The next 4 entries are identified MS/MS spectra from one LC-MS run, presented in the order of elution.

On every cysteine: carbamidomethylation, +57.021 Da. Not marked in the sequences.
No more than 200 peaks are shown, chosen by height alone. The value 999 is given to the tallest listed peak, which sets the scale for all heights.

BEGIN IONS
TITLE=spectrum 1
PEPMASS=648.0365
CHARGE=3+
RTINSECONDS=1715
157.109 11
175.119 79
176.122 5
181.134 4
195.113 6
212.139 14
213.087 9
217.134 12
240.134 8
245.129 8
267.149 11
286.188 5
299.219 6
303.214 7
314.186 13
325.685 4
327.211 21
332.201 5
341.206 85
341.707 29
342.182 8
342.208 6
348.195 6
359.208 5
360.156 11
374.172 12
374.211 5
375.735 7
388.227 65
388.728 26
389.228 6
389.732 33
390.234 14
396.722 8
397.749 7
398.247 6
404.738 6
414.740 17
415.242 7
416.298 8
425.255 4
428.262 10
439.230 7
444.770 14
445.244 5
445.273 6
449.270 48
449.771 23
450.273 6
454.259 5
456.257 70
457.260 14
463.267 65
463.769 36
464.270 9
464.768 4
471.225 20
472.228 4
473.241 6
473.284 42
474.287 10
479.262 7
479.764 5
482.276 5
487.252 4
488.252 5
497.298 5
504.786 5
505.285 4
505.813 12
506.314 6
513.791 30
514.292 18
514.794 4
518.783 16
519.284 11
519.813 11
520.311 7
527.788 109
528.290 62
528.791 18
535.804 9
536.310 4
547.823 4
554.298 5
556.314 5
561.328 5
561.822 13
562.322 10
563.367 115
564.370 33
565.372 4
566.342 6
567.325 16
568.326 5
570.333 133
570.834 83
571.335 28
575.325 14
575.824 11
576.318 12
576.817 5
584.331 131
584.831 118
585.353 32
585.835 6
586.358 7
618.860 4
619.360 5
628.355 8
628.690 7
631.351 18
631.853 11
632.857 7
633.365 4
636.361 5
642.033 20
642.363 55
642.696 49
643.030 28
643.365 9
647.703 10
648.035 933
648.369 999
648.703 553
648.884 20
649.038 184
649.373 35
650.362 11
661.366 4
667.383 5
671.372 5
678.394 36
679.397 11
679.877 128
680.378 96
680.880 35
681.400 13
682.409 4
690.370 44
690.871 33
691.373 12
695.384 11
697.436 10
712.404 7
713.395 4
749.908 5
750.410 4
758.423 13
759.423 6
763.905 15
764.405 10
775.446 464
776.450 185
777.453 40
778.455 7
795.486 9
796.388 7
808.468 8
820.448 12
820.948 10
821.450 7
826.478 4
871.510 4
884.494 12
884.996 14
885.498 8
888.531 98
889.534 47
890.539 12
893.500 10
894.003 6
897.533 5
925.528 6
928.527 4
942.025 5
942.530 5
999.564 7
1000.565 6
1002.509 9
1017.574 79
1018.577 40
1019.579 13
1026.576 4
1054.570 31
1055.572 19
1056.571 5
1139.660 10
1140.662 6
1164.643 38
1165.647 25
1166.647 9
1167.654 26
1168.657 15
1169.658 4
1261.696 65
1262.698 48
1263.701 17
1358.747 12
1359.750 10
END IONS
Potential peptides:
1. RGIEKPPFELPDFIKR | very strong
Molecular formula: C91H144N24O23; Error: +2.1 ppm; Cleavages seen: 14 of 15; Protein match: Splicing factor 3B subunit 2 (SF3B2, Q13435); Location: 515-530; Protein's organism: Homo sapiens; Observed mass: 1941.088 Da
Peak assignments:
157.109 → y1-H2O
175.119 → y1
176.122 → y1 13C
195.113 → internal-PP
213.087 → internal-PD
217.134 → internal-PF-CO
245.129 → internal-PF
286.188 → y2-NH3
299.219 → a3
303.214 → y2
327.211 → b3
332.201 → b6-H2O²⁺
341.206 → b6²⁺
341.707 → b6²⁺ 13C
342.182 → internal-PPF
342.208 → b6²⁺ 13C2
360.156 → internal-PDF
374.172 → internal-PFE
388.227 → y6²⁺
388.728 → y6²⁺ 13C
389.228 → y6²⁺ 13C2
389.732 → b7²⁺
390.234 → b7²⁺ 13C
416.298 → y3
428.262 → a4
439.230 → b4-NH3
444.770 → y7²⁺
445.273 → y7²⁺ 13C
454.259 → b8-H2O²⁺
456.257 → b4
457.260 → b4 13C
463.267 → b8²⁺
463.769 → b8²⁺ 13C
464.270 → b8²⁺ 13C2
464.768 → b8²⁺ 13C3
471.225 → internal-PPFE
472.228 → internal-PPFE 13C
473.241 → internal-LPDF
487.252 → internal-PFEL
518.783 → b9-H2O²⁺
519.284 → b9-H2O²⁺ 13C
527.788 → b9²⁺
528.290 → b9²⁺ 13C
528.791 → b9²⁺ 13C2
563.367 → y4
564.370 → y4 13C
565.372 → y4 13C2
566.342 → b5-H2O
567.325 → b5-NH3
568.326 → b5-NH3 13C
575.325 → b10-H2O²⁺
575.824 → b10-H2O²⁺ 13C
584.331 → b10²⁺
584.831 → b10²⁺ 13C
631.351 → y10²⁺
631.853 → y10²⁺ 13C
642.033 → parent-H2O³⁺
642.363 → parent-NH3³⁺
642.696 → parent-NH3³⁺ 13C
643.030 → parent-NH3³⁺ 13C2
643.365 → parent-NH3³⁺ 13C3
648.035 → parent³⁺
648.369 → parent³⁺ 13C
648.703 → parent³⁺ 13C2
649.038 → parent³⁺ 13C3
661.366 → y5-NH3
678.394 → y5
679.397 → y5 13C
679.877 → y11²⁺
680.378 → y11²⁺ 13C
680.880 → y11²⁺ 13C2
681.400 → b6
682.409 → b6 13C
690.370 → b12²⁺
690.871 → b12²⁺ 13C
691.373 → b12²⁺ 13C2
758.423 → y6-NH3
759.423 → y6-NH3 13C
763.905 → b13²⁺
764.405 → b13²⁺ 13C
775.446 → y6
776.450 → y6 13C
777.453 → y6 13C2
778.455 → y6 13C3
820.448 → b14²⁺
820.948 → b14²⁺ 13C
821.450 → b14²⁺ 13C2
871.510 → y7-NH3
884.494 → b15²⁺
884.996 → b15²⁺ 13C
885.498 → b15²⁺ 13C2
888.531 → y7
889.534 → y7 13C
890.539 → y7 13C2
893.500 → y15²⁺
894.003 → y15²⁺ 13C
897.533 → a8
925.528 → b8
999.564 → y8-H2O
1000.565 → y8-H2O 13C
1017.574 → y8
1018.577 → y8 13C
1019.579 → y8 13C2
1026.576 → a9
1054.570 → b9
1055.572 → b9 13C
1056.571 → b9 13C2
1139.660 → a10
1140.662 → a10 13C
1164.643 → y9
1165.647 → y9 13C
1166.647 → y9 13C2
1167.654 → b10
1168.657 → b10 13C
1169.658 → b10 13C2
1261.696 → y10
1262.698 → y10 13C
1263.701 → y10 13C2
1358.747 → y11
1359.750 → y11 13C

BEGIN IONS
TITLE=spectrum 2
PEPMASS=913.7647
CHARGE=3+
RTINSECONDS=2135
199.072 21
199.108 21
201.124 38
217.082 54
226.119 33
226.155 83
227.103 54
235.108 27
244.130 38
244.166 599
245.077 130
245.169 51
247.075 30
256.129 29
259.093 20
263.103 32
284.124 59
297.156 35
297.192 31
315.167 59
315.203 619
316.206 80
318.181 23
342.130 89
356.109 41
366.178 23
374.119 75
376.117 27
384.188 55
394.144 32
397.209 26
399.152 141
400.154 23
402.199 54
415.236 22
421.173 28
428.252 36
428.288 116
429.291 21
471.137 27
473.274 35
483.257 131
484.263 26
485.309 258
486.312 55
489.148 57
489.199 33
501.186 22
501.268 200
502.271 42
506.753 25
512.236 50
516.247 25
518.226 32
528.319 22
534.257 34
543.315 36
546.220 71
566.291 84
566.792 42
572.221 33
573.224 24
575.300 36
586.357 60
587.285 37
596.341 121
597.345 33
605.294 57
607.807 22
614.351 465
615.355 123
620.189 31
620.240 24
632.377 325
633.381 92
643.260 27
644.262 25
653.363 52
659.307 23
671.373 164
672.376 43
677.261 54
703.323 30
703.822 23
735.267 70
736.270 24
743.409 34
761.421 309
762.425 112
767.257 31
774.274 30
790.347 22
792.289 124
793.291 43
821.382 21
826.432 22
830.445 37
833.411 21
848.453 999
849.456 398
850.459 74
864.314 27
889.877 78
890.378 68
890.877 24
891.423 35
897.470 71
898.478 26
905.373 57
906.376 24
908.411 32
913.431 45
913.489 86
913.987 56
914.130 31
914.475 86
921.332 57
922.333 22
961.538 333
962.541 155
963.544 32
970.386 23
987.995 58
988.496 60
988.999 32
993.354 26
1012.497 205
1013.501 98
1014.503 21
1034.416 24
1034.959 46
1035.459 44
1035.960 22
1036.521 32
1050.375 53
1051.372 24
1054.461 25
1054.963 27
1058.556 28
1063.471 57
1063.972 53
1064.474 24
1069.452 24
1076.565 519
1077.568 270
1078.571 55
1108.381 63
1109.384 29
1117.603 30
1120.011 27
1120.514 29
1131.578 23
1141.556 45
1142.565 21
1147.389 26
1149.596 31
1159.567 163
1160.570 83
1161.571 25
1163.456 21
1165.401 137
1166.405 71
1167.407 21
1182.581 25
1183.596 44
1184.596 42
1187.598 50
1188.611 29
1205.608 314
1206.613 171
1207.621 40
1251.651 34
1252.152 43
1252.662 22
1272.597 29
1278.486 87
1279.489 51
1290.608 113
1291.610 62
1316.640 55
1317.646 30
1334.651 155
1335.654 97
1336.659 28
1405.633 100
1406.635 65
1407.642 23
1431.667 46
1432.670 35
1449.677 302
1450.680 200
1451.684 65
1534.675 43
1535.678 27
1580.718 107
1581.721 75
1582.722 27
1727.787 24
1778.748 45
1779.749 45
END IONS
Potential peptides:
1. ADKSVLGPEDFMDEEDLSEFGIAPK | very strong
Molecular formula: C120H183N27O44S; Error: +3.3 ppm; Cleavages seen: 20 of 24; Protein match: G patch domain-containing protein 1 (GPATCH1, Q9BRR8); Location: 84-108; Protein's organism: Homo sapiens; Observed mass: 2738.272 Da
Peak assignments:
199.072 → internal-SE-H2O
199.108 → internal-PE-CO
201.124 → internal-LS
217.082 → internal-SE
226.155 → y2-H2O
227.103 → internal-PE
235.108 → internal-DF-CO
244.130 → internal-DK
244.166 → y2
245.077 → internal-ED
245.169 → y2 13C
247.075 → internal-MD
259.093 → internal-EE
263.103 → internal-DF
284.124 → internal-GPE
297.156 → b3-H2O
297.192 → y3-H2O
315.167 → b3
315.203 → y3
316.206 → y3 13C
318.181 → internal-FGI
342.130 → internal-PED
356.109 → internal-DEE-H2O
374.119 → internal-DEE
376.117 → internal-MDE
384.188 → b4-H2O
394.144 → internal-DFM
397.209 → internal-LGPE
399.152 → internal-GPED
400.154 → internal-GPED 13C
402.199 → b4
421.173 → internal-SEFG
428.288 → y4
429.291 → y4 13C
473.274 → a5
483.257 → b5-H2O
484.263 → b5-H2O 13C
485.309 → y5
486.312 → y5 13C
489.148 → internal-DEED
489.199 → internal-PEDF
501.268 → b5
502.271 → b5 13C
506.753 → b10²⁺
586.357 → a6
596.341 → b6-H2O
597.345 → b6-H2O 13C
614.351 → b6
615.355 → b6 13C
620.240 → internal-PEDFM
632.377 → y6
633.381 → y6 13C
653.363 → b7-H2O
671.373 → b7
672.376 → b7 13C
703.323 → b13²⁺
703.822 → b13²⁺ 13C
735.267 → internal-PEDFMD
736.270 → internal-PEDFMD 13C
743.409 → y7-H2O
761.421 → y7
762.425 → y7 13C
830.445 → y8-H2O
848.453 → y8
849.456 → y8 13C
850.459 → y8 13C2
889.877 → b16²⁺
890.378 → b16²⁺ 13C
890.877 → b16²⁺ 13C2
897.470 → b9
898.478 → b9 13C
961.538 → y9
962.541 → y9 13C
963.544 → y9 13C2
1012.497 → b10
1013.501 → b10 13C
1014.503 → b10 13C2
1034.959 → y18²⁺
1035.459 → y18²⁺ 13C
1035.960 → y18²⁺ 13C2
1054.461 → b19²⁺
1054.963 → b19²⁺ 13C
1058.556 → y10-H2O
1063.471 → y19²⁺
1063.972 → y19²⁺ 13C
1064.474 → y19²⁺ 13C2
1076.565 → y10
1077.568 → y10 13C
1078.571 → y10 13C2
1120.011 → y20²⁺
1120.514 → y20²⁺ 13C
1131.578 → a11
1141.556 → b11-H2O
1142.565 → b11-H2O 13C
1159.567 → b11
1160.570 → b11 13C
1161.571 → b11 13C2
1187.598 → y11-H2O
1188.611 → y11-H2O 13C
1205.608 → y11
1206.613 → y11 13C
1207.621 → y11 13C2
1272.597 → b12-H2O
1290.608 → b12
1291.610 → b12 13C
1316.640 → y12-H2O
1317.646 → y12-H2O 13C
1334.651 → y12
1335.654 → y12 13C
1336.659 → y12 13C2
1405.633 → b13
1406.635 → b13 13C
1407.642 → b13 13C2
1431.667 → y13-H2O
1432.670 → y13-H2O 13C
1449.677 → y13
1450.680 → y13 13C
1451.684 → y13 13C2
1534.675 → b14
1535.678 → b14 13C
1580.718 → y14
1581.721 → y14 13C
1582.722 → y14 13C2
1727.787 → y15
1778.748 → b16
1779.749 → b16 13C

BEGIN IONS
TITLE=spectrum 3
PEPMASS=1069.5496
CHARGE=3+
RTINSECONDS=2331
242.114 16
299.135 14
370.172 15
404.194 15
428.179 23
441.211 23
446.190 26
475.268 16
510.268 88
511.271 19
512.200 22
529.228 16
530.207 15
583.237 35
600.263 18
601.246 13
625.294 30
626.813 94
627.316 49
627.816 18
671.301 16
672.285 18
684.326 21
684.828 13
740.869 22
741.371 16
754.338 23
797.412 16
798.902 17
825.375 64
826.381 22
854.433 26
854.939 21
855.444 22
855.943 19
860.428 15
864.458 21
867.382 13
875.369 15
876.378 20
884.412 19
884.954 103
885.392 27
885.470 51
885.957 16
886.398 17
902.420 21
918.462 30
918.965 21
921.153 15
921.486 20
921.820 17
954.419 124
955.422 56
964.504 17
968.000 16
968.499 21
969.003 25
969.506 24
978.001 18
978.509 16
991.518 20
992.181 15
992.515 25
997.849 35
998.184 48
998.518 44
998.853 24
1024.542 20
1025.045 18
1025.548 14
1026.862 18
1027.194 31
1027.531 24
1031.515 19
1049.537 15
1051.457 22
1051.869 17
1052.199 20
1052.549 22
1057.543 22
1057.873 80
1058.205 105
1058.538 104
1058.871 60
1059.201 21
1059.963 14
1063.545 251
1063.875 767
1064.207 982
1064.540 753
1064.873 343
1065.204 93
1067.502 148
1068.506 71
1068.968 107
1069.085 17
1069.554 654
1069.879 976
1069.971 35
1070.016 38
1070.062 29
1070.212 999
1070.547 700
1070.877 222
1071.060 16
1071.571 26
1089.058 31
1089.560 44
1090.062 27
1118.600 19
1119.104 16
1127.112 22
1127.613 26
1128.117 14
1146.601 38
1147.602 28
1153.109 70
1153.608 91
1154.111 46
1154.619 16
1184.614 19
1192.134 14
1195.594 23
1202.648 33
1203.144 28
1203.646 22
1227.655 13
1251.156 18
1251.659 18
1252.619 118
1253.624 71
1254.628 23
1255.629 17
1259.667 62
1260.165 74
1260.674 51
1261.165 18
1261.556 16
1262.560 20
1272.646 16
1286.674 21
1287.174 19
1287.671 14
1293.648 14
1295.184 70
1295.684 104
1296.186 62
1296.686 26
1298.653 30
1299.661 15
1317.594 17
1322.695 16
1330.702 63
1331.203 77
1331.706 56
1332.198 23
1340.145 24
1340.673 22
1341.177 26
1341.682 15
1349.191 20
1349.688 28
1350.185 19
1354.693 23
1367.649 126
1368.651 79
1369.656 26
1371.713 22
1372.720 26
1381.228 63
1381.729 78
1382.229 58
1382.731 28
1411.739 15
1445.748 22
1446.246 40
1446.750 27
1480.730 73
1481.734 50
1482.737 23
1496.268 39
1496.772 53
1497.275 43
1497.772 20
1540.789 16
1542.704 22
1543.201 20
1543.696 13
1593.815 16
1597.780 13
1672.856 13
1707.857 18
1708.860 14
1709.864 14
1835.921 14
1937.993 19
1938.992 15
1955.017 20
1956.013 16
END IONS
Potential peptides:
1. QSTETAANVKELVQNLLDGKIEAEDFTSR | very strong
Molecular formula: C136H224N38O51; Error: +5.2 ppm; Cleavages seen: 25 of 28; Protein match: Transcription initiation factor TFIID subunit 4 (TAF4, O00268); Location: 612-640; Protein's organism: Homo sapiens; Observed mass: 3205.627 Da
Peak assignments:
299.135 → b3-H2O
428.179 → b4-H2O
446.190 → b4
510.268 → y4
511.271 → y4 13C
529.228 → b5-H2O
530.207 → b5-NH3
600.263 → b6-H2O
601.246 → b6-NH3
625.294 → y5
626.813 → y11²⁺
627.316 → y11²⁺ 13C
627.816 → y11²⁺ 13C2
671.301 → b7-H2O
672.285 → b7-NH3
684.326 → y12²⁺
684.828 → y12²⁺ 13C
740.869 → y13²⁺
741.371 → y13²⁺ 13C
754.338 → y6
797.412 → y14²⁺
798.902 → b15-NH3²⁺
825.375 → y7
826.381 → y7 13C
854.433 → y15²⁺
854.939 → y15²⁺ 13C
855.444 → y15²⁺ 13C2
855.943 → y15²⁺ 13C3
884.412 → b9-H2O
885.392 → b9-NH3
886.398 → b9-NH3 13C
902.420 → b9
918.462 → y16²⁺
918.965 → y16²⁺ 13C
954.419 → y8
955.422 → y8 13C
968.000 → y17²⁺
968.499 → y17²⁺ 13C
969.003 → y17²⁺ 13C2
969.506 → y17²⁺ 13C3
978.001 → b18²⁺
978.509 → b18²⁺ 13C
997.849 → y27³⁺
998.184 → y27³⁺ 13C
998.518 → y27³⁺ 13C2
998.853 → y27³⁺ 13C3
1024.542 → y18²⁺
1025.045 → y18²⁺ 13C
1025.548 → y18²⁺ 13C2
1026.862 → y28³⁺
1027.194 → y28³⁺ 13C
1027.531 → y28³⁺ 13C2
1063.545 → parent-H2O³⁺
1063.875 → parent-NH3³⁺
1064.207 → parent-NH3³⁺ 13C
1064.540 → parent-NH3³⁺ 13C2
1064.873 → parent-NH3³⁺ 13C3
1067.502 → y9
1068.506 → y9 13C
1089.058 → y19²⁺
1089.560 → y19²⁺ 13C
1090.062 → y19²⁺ 13C2
1118.600 → b21-NH3²⁺
1119.104 → b21-NH3²⁺ 13C
1127.112 → b21²⁺
1127.613 → b21²⁺ 13C
1128.117 → b21²⁺ 13C2
1153.109 → y20²⁺
1153.608 → y20²⁺ 13C
1154.111 → y20²⁺ 13C2
1154.619 → y20²⁺ 13C3
1195.594 → y10
1202.648 → y21²⁺
1203.144 → y21²⁺ 13C
1203.646 → y21²⁺ 13C2
1251.156 → y22-NH3²⁺
1251.659 → y22-NH3²⁺ 13C
1252.619 → y11
1253.624 → y11 13C
1254.628 → y11 13C2
1255.629 → y11 13C3
1259.667 → y22²⁺
1260.165 → y22²⁺ 13C
1260.674 → y22²⁺ 13C2
1261.165 → y22²⁺ 13C3
1272.646 → b12
1286.674 → y23-NH3²⁺
1287.174 → y23-NH3²⁺ 13C
1287.671 → y23-NH3²⁺ 13C2
1295.184 → y23²⁺
1295.684 → y23²⁺ 13C
1296.186 → y23²⁺ 13C2
1296.686 → y23²⁺ 13C3
1330.702 → y24²⁺
1331.203 → y24²⁺ 13C
1331.706 → y24²⁺ 13C2
1332.198 → y24²⁺ 13C3
1340.673 → b25-NH3²⁺
1341.177 → b25-NH3²⁺ 13C
1341.682 → b25-NH3²⁺ 13C2
1349.191 → b25²⁺
1349.688 → b25²⁺ 13C
1350.185 → b25²⁺ 13C2
1354.693 → b13-NH3
1367.649 → y12
1368.651 → y12 13C
1369.656 → y12 13C2
1371.713 → b13
1372.720 → y25-NH3²⁺
1381.228 → y25²⁺
1381.729 → y25²⁺ 13C
1382.229 → y25²⁺ 13C2
1382.731 → y25²⁺ 13C3
1445.748 → y26²⁺
1446.246 → y26²⁺ 13C
1446.750 → y26²⁺ 13C2
1480.730 → y13
1481.734 → y13 13C
1482.737 → y13 13C2
1496.268 → y27²⁺
1496.772 → y27²⁺ 13C
1497.275 → y27²⁺ 13C2
1497.772 → y27²⁺ 13C3
1593.815 → y14
1707.857 → y15
1708.860 → y15 13C
1709.864 → y15 13C2
1835.921 → y16
1937.993 → b18-NH3
1938.992 → b18-NH3 13C
1955.017 → b18
1956.013 → b18 13C

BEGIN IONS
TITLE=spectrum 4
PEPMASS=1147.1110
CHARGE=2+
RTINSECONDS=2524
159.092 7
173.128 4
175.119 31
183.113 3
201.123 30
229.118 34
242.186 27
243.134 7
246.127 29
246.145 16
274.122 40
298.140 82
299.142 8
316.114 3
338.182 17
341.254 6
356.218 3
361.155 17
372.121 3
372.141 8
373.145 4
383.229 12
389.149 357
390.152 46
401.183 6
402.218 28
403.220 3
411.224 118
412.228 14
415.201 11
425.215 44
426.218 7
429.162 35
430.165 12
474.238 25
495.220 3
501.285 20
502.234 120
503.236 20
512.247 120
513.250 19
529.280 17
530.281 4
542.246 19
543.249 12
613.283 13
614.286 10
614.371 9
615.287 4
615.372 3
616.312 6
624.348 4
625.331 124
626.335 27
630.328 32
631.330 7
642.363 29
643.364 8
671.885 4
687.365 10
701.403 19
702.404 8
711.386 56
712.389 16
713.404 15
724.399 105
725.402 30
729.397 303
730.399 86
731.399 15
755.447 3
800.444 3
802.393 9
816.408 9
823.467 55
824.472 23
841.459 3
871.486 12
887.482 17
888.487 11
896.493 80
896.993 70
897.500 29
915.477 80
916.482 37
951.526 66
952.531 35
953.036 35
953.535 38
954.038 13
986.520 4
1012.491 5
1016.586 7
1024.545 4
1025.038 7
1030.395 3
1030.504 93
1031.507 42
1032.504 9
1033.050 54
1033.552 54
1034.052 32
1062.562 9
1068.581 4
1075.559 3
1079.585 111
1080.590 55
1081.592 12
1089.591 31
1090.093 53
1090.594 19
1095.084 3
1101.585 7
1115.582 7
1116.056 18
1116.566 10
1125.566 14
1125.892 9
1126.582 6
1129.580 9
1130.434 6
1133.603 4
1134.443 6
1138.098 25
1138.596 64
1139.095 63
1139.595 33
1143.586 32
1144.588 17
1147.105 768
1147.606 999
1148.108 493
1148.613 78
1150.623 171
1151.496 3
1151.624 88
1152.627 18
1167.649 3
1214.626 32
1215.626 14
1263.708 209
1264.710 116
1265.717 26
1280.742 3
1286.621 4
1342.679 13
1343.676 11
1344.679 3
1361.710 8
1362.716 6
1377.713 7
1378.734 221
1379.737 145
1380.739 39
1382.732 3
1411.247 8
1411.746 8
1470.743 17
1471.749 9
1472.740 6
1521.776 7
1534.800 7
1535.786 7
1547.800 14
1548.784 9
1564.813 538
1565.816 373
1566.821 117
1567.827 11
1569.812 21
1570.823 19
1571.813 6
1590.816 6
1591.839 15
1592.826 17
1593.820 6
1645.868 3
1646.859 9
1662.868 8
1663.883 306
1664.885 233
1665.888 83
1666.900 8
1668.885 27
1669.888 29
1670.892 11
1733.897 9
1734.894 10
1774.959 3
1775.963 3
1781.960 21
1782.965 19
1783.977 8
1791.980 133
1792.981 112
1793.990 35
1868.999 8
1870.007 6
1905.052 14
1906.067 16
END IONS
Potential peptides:
1. DICIKVWDLAQQVVLSSYR | very strong
Molecular formula: C103H165N27O30S; Error: +6.0 ppm; Cleavages seen: 18 of 18; Protein match: Methylosome protein WDR77 (WDR77, Q9BQA1); Location: 146-164; Protein's organism: Homo sapiens; Observed mass: 2292.207 Da
Peak assignments:
159.092 → imm W
175.119 → y1
201.123 → a2
229.118 → b2
242.186 → internal-IK
246.127 → internal-IC-CO
274.122 → internal-IC
338.182 → y2
341.254 → internal-IKV
361.155 → a3
389.149 → b3
390.152 → b3 13C
401.183 → internal-VWD
402.218 → internal-CIK
403.220 → internal-CIK 13C
415.201 → internal-WDL
425.215 → y3
426.218 → y3 13C
474.238 → a4
495.220 → y4-NH3
501.285 → internal-CIKV
502.234 → b4
503.236 → b4 13C
512.247 → y4
513.250 → y4 13C
529.280 → internal-KVWD
530.281 → internal-KVWD 13C
625.331 → y5
626.335 → y5 13C
630.328 → b5
631.330 → b5 13C
701.403 → a6
702.404 → a6 13C
711.386 → b6-H2O
712.389 → b6-H2O 13C
724.399 → y6
725.402 → y6 13C
729.397 → b6
730.399 → b6 13C
731.399 → b6 13C2
823.467 → y7
824.472 → y7 13C
887.482 → y15-H2O²⁺
896.493 → y15²⁺
896.993 → y15²⁺ 13C
897.500 → y15²⁺ 13C2
915.477 → b7
916.482 → b7 13C
951.526 → y8
952.531 → y8 13C
953.535 → y8 13C2
1012.491 → b8-H2O
1024.545 → y17-NH3²⁺
1030.504 → b8
1031.507 → b8 13C
1032.504 → b8 13C2
1033.050 → y17²⁺
1033.552 → y17²⁺ 13C
1034.052 → y17²⁺ 13C2
1062.562 → y9-NH3
1079.585 → y9
1080.590 → y9 13C
1081.592 → y9 13C2
1089.591 → y18²⁺
1090.093 → y18²⁺ 13C
1090.594 → y18²⁺ 13C2
1133.603 → y10-NH3
1138.098 → parent-H2O²⁺
1138.596 → parent-NH3²⁺
1139.095 → parent-NH3²⁺ 13C
1139.595 → parent-NH3²⁺ 13C2
1143.586 → b9
1144.588 → b9 13C
1147.105 → parent²⁺
1147.606 → parent²⁺ 13C
1148.108 → parent²⁺ 13C2
1148.613 → parent²⁺ 13C3
1150.623 → y10
1151.624 → y10 13C
1152.627 → y10 13C2
1214.626 → b10
1215.626 → b10 13C
1263.708 → y11
1264.710 → y11 13C
1265.717 → y11 13C2
1342.679 → b11
1343.676 → b11 13C
1344.679 → b11 13C2
1361.710 → y12-NH3
1362.716 → y12-NH3 13C
1378.734 → y12
1379.737 → y12 13C
1380.739 → y12 13C2
1470.743 → b12
1471.749 → b12 13C
1472.740 → b12 13C2
1547.800 → y13-NH3
1564.813 → y13
1565.816 → y13 13C
1566.821 → y13 13C2
1567.827 → y13 13C3
1569.812 → b13
1570.823 → b13 13C
1571.813 → b13 13C2
1645.868 → y14-H2O
1646.859 → y14-NH3
1663.883 → y14
1664.885 → y14 13C
1665.888 → y14 13C2
1666.900 → y14 13C3
1668.885 → b14
1669.888 → b14 13C
1670.892 → b14 13C2
1774.959 → y15-NH3
1775.963 → y15-NH3 13C
1781.960 → b15
1782.965 → b15 13C
1783.977 → b15 13C2
1791.980 → y15
1792.981 → y15 13C
1793.990 → y15 13C2
1868.999 → b16
1870.007 → b16 13C
1905.052 → y16
1906.067 → y16 13C

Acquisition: Species: Homo sapiens. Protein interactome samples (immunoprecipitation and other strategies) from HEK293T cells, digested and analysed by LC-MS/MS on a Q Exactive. Recorded for this sample: strain: HEK293T; material: cells; treatment: control immunoprecipitation. Digestion: trypsin. The fragmentation method was HCD.